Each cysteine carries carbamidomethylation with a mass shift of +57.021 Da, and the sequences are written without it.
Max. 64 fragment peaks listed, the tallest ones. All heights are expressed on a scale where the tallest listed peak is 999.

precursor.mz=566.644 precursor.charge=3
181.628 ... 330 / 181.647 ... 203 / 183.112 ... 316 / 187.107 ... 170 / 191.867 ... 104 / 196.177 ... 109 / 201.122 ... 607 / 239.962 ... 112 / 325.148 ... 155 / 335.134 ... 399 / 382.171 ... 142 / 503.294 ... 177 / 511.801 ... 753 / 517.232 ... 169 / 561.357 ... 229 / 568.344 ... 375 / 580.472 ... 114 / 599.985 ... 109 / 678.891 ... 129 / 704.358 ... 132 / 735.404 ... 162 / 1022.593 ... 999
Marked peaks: 561.357: y5; 1022.593: y9; 511.801: y9++; 568.344: y10++; 735.404: y13++; 325.148: b3-H2O; 382.171: b4-H2O; 201.122: a2; 335.134: internal-NGY
Candidates, best first:
#1 EVNGYIPNHLISLTK [90%]
Mods: none | Formula: C77H124N20O23 | Explained intensity: 64% | Bonds covered: 4 of 14 | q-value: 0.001 | Source protein: Broad-range acid phosphatase DET1 (DET1, Q99288) | Organism: Saccharomyces cerevisiae | Observed mass: 1696.910 Da | Stretches of unproven order: E1-V2, N3-Y5, P7-L10, I11-K15

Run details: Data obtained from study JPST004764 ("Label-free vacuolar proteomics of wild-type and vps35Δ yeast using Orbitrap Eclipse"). Organism: Saccharomyces cerevisiae. Protease used: trypsin. Acquisition details: instrument Orbitrap Eclipse, fragmentation HCD.